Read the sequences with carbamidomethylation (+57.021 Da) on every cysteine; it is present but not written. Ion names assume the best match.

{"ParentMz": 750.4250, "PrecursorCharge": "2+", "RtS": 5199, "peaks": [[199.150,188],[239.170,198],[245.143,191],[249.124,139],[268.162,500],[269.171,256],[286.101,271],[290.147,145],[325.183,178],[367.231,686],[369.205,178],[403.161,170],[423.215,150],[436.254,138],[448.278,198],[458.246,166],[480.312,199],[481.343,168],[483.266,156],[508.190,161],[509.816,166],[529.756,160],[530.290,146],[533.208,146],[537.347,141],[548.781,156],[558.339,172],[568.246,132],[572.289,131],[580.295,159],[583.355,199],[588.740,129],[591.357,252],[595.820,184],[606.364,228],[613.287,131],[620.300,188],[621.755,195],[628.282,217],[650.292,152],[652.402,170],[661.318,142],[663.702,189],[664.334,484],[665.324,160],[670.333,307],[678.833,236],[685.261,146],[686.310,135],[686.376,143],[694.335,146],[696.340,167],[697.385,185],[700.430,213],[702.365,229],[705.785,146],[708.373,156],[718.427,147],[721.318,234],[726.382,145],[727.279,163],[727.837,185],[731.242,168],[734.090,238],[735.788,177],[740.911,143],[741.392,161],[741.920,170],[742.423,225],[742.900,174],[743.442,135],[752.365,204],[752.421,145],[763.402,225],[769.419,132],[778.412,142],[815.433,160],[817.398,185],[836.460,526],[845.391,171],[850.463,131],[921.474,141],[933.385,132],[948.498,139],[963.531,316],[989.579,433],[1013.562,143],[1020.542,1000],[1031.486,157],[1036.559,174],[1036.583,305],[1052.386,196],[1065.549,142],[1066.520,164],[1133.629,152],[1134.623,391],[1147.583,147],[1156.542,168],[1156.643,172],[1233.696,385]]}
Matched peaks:
* 268.162 = b2
* 367.231 = b3
* 480.312 = b4
* 537.347 = b5
* 606.364 = b6-H2O
* 664.334 = y6
* 741.920 = precursor-NH3^2
* 742.423 = precursor-NH3^2 13C
* 763.402 = y7
* 963.531 = y9
* 1020.542 = y10
* 1133.629 = y11
Assignment: [+26.0157]-IQVLGSLVSLEMGK
Confidence: 0.40
Competing matches: nothing close

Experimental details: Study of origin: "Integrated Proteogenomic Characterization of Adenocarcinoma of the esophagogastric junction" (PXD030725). Sample source (organism): Homo sapiens. Recorded for this sample: material: esophagogastric junction tissue. The digesting enzyme was trypsin. The instrument was autoflex.